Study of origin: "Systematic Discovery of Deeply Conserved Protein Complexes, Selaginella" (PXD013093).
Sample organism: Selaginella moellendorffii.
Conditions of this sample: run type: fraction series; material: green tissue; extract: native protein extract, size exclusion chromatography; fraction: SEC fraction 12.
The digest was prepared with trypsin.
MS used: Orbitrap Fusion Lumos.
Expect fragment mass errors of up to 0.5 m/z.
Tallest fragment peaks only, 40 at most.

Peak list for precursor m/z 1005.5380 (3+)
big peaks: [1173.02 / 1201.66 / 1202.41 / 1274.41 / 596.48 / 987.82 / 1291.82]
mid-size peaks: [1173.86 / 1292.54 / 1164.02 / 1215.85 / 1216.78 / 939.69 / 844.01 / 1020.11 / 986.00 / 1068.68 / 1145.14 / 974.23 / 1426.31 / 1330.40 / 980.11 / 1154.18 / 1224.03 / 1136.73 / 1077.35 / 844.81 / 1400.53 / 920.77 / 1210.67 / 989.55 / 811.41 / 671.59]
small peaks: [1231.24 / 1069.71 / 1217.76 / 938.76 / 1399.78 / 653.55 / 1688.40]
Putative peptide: ELLITTPGLGSYISGAILFEETLYQSAK (90%)
Elemental formula: C139H220N30O44 | Monoisotopic mass: 3013.5900 Da | Precursor mass error: +0.7 ppm | Intensity explained: 40% | Backbone bonds with an ion: 9 of 27 | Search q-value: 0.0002 | From protein: Fructose-bisphosphate aldolase (SELMODRAFT_227983, D8RHD1) | Location: 91-118 | Taxon: Selaginella moellendorffii | Neutral mass: 3013.592 Da | Order not shown by the fragments: E1-L3, I4-T6, P7-L9, G10-I17, E21-L23, Q25-K28
Annotation: 596.48 [y_5], 653.55 [b_6-H2O], 671.59 [b_6], 844.01 [b_17^2], 920.77 [b_9-H2O], 938.76 [b_9], 939.69 [y_8], 974.23 [b_19^2], 1068.68 [y_9], 1069.71 [y_9+i], 1173.02 [y_22^2], 1215.85 [y_10], 1216.78 [y_10+i], 1291.82 [b_24^2], 1330.40 [y_25^2]